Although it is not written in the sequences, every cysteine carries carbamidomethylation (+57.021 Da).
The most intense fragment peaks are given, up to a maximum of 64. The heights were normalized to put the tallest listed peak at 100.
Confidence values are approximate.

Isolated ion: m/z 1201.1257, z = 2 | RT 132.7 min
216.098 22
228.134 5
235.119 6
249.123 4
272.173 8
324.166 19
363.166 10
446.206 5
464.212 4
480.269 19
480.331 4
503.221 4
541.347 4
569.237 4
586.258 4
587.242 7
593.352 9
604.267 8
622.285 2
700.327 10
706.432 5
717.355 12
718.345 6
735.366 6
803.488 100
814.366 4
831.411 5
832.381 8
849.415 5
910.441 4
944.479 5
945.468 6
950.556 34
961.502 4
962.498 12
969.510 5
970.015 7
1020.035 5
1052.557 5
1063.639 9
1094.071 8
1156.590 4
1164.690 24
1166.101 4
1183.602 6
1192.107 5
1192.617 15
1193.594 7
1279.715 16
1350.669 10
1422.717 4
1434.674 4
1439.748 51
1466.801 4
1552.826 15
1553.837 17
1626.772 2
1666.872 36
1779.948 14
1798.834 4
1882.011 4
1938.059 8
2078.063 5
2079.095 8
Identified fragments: 803.488 y7; 1439.748 y12; 1666.872 y14; 950.556 y8; 1164.690 y10; 216.098 b2; 480.269 y4; 324.166 y3; 1553.837 y13 iso1; 1279.715 y11; 1552.826 y13; 1192.617 p-NH3²⁺; 1779.948 y15; 962.498 b9; 717.355 b7-H2O; 363.166 b3; 593.352 y5; 1063.639 y9; 604.267 b6-H2O; 832.381 b8-NH3; 970.015 y17²⁺ iso1; 235.119 internal-PH; 945.468 b9-NH3; 735.366 b7; 718.345 b7-NH3; 228.134 internal-LN; 1192.107 p-H2O²⁺; 2078.063 b18; 1020.035 y18²⁺; 446.206 b4-H2O; 831.411 b8-H2O; 944.479 b9-H2O; 969.510 y17²⁺; 706.432 y6; 849.415 b8; 1434.674 b13-NH3; 480.331 internal-PLLR; 503.221 b5-H2O; 249.123 internal-FT; 464.212 b4; 1156.590 b20²⁺; 1422.717 y12-NH3; 622.285 b6
Likeliest peptide: TNFTGTLNICDTLFPLLRPHA
Confidence: 99%
PTMs: only the fixed ones; Chemical formula: C108H169N29O31S; Monoisotopic mass: 2400.2260 Da; Bonds covered: 17 of 20; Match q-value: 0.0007; Protein's organism: Nematostella vectensis; Measured neutral mass: 2400.237 Da

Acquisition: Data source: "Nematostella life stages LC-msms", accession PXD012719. This one is from Nematostella vectensis. enzyme=trypsin. Mass spectrometer Q Exactive, fragmentation HCD.